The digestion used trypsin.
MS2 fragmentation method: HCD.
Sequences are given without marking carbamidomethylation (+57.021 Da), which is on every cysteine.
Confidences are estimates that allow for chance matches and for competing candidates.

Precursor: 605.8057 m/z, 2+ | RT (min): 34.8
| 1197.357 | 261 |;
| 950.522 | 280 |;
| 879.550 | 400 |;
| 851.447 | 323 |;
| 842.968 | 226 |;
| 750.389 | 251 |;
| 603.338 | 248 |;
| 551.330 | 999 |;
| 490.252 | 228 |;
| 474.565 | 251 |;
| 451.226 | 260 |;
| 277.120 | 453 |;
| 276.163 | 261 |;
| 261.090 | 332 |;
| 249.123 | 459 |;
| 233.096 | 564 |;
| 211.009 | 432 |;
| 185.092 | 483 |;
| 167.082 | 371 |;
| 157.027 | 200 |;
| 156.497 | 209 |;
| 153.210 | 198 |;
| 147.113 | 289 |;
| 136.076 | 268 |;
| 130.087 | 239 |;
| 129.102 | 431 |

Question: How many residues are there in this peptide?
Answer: It contains 10 residues.

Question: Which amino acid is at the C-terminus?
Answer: Lysine, K.

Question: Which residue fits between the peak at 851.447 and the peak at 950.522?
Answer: A residue mass of 99.068, that of valine (V), matches the observed gap of 99.075.

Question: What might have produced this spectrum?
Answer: EMVTFIDVEK (confident, 99%)

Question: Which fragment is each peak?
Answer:
ion	m/z
y1-18	129.102
y1-17	130.087
y1	147.113
a2	233.096
b2	261.090
y4	490.252
y5	603.338
y7	851.447
y8	950.522

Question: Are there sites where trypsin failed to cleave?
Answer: Missed cleavages: none.

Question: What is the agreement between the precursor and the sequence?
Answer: m/z calculated: 605.8048. Resulting error: +1.4 ppm.